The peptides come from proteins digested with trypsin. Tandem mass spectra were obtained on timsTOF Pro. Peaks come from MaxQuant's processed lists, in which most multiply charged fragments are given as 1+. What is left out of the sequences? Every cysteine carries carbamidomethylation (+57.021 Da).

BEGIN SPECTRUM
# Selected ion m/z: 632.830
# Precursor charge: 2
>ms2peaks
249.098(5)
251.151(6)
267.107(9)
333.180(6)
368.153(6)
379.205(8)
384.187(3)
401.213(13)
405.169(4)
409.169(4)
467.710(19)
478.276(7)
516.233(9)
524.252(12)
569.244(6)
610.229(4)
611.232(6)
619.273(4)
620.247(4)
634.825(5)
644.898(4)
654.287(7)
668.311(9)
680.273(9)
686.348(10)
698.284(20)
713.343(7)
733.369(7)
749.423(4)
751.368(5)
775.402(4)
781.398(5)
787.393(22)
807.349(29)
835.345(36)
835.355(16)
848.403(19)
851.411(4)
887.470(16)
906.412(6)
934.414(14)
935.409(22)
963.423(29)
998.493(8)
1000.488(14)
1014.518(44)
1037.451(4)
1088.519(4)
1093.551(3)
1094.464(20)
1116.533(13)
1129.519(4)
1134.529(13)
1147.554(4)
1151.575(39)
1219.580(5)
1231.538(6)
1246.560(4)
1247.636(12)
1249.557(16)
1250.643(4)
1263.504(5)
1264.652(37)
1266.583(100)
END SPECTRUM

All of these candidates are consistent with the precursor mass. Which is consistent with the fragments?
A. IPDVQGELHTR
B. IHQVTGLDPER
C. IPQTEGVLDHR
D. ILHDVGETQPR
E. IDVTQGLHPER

Answer: B, IHQVTGLDPER.

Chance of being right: 99%
Annotation:
m/z 1014.52: y(9)
m/z 1151.58: y(10)
m/z 1264.65: precursor
m/z 787.39: y(7)
m/z 401.21: y(3)
m/z 686.35: y(6)
m/z 516.23: y(4)
m/z 379.21: b(3)
m/z 478.28: b(4)
m/z 251.15: b(2)
m/z 749.42: b(7)
m/z 384.19: y(3)-NH3